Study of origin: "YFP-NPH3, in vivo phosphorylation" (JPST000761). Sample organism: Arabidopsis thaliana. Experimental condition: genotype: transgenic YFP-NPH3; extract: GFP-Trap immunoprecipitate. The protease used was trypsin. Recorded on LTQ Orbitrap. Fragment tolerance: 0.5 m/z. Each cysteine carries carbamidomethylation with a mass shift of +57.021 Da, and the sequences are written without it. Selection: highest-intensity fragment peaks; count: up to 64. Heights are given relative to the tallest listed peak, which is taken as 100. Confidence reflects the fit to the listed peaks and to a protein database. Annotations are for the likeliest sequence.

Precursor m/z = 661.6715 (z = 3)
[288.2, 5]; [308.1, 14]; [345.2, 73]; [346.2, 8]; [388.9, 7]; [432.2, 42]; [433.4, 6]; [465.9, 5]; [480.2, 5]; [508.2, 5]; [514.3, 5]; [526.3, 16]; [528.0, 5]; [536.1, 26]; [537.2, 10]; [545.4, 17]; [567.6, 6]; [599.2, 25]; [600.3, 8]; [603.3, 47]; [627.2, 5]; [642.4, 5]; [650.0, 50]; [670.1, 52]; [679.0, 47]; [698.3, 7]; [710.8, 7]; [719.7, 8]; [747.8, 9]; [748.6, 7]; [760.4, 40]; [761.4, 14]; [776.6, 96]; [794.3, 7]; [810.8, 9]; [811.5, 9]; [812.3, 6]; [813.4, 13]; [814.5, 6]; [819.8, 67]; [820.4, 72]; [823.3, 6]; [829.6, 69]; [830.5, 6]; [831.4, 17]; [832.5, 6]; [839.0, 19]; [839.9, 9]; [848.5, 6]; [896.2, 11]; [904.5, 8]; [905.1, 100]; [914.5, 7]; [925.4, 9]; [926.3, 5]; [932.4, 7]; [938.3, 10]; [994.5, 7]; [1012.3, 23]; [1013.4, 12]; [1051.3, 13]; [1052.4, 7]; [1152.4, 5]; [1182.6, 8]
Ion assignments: 288.2: y_2+, 308.1: b_2+, 345.2: y_3+, 432.2: y_4+, 433.4: y_4+ iso1, 514.3: y_10-H2O++, 526.3: b_9++, 528.0: b_4+, 545.4: y_5+, 599.2: a_5+, 603.3: b_11-H2O++, 627.2: b_5+, 642.4: y_6-NH3+, 679.0: y_13++, 710.8: b_13-H2O++, 747.8: y_15-H2O++, 760.4: y_7+, 761.4: y_7+ iso1, 776.6: b_14++, 810.8: b_15-H2O++, 813.4: y_8-H2O+, 819.8: b_15++, 823.3: b_7+, 831.4: y_8+, 832.5: y_8+ iso1, 848.5: b_16++, 896.2: b_17-H2O++, 905.1: b_17++, 932.4: y_9+, 938.3: b_8+, 1152.4: b_10+
Matches: {"FCYGVPVDLTATNISGLR": "99%"}
PTMs: only the fixed ones | Formula: C88H139N23O27S | Error: -0.2 ppm | Share of listed intensity explained: 59% | Cleavages seen: 13 of 17 | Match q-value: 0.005 | Measured neutral mass: 1981.993 Da